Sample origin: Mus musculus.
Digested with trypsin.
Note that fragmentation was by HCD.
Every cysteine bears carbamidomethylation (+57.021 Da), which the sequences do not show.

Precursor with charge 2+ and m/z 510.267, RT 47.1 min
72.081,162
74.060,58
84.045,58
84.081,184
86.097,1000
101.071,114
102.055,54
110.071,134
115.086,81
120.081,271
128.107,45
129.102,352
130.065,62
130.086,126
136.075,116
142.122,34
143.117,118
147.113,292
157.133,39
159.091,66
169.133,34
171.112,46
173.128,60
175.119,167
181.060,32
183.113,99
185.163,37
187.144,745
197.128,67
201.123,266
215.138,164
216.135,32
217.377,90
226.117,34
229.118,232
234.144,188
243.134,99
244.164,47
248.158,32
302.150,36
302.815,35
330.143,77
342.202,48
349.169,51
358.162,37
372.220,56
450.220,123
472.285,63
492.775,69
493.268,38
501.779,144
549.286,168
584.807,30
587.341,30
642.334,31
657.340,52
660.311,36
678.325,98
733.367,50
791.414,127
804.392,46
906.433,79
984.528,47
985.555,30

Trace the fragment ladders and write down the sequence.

The precursor ion at m/z 510.267 carries charge 2+, so its neutral mass is 1018.519 Da.

y ladder from the C-terminus, baseline water + proton = 19.018:
y1 147.113: +128.095 = K
y2 234.144: +87.031 = S
y3 349.169: +115.025 = D
y4 450.220: +101.051 = T
y5 549.286: +99.066 = V
y6 678.325: +129.039 = E
y7 791.414: +113.089 = L/I
y8 906.433: +115.019 = D
Whole peptide (MH+) minus the last y ion: 113.09 = L/I

The b-ion series, read from the N-terminus, with a start of 1.007 (one proton):
b2 229.118: +228.111 = tentatively D + L/I, or E + V, or M + P, order unknown
b3 342.202: +113.084 = L/I

We match the spectrum to LDLEVTDSK, calculated mass 1018.518 Da. Note that the steps do not separate L from I.

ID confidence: 0.99
Peak labels: 72.081 Imm-V; 74.060 Imm-T; 84.045 Imm-E-18; 84.081 Imm-K-17; 86.097 Imm-L/I; 102.055 Imm-E; 129.102 y1-18; 130.086 y1-17; 147.113 y1; 201.123 a2; 215.138 internal-LE-28; 216.135 y2-18; 229.118 b2; 234.144 y2; 243.134 internal-LE; 342.202 b3; 349.169 y3; 358.162 internal-DLE; 450.220 y4; 549.286 y5; 678.325 y6; 791.414 y7; 906.433 y8